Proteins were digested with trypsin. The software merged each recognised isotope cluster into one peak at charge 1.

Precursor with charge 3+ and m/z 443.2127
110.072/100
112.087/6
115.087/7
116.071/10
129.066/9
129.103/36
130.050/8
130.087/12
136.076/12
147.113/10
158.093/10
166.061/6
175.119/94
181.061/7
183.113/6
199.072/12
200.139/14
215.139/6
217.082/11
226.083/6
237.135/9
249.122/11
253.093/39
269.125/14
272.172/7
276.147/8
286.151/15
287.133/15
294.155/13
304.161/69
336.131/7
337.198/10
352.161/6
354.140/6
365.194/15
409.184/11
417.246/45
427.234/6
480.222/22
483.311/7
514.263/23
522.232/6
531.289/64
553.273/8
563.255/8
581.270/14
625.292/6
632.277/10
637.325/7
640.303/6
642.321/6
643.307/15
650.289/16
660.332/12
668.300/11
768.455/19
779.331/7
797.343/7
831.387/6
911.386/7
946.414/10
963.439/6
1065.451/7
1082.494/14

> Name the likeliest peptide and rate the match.
AGVHDTSENIER (very likely); or AGVHDTSENLER (long shot)

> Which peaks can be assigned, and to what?
175.119 y1; 304.161 y2; 417.246 y3; 531.289 y4; 660.332 y5; 963.439 y8; 129.066 b2; 365.194 b4; 480.222 b5; 581.270 b6; 668.300 b7; 797.343 b8; 911.386 b9; 158.093 y1-NH3; 286.151 y2-H2O; 287.133 y2-NH3; 514.263 y4-NH3; 642.321 y5-H2O; 643.307 y5-NH3; 831.387 y7-NH3; 946.414 y8-NH3; 1082.494 y9-H2O; 563.255 b6-H2O; 650.289 b7-H2O; 779.331 b8-H2O; 200.139 a3; 337.198 a4; 553.273 a6; 640.303 a7; 199.072 internal DT-H2O; 217.082 internal DT; 237.135 internal VH; 253.093 internal HD; 294.155 internal GVH; 336.131 internal HDT-H2O; 352.161 internal VHD; 354.140 internal HDT; 409.184 internal GVHD; 110.072 imm H; 112.087 imm R-NH3

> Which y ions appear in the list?
y1, y2, y3, y4, y5 and y8.

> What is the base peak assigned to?
The ion imm H gives the peak at m/z 110.072; it corresponds to the immonium ion of histidine.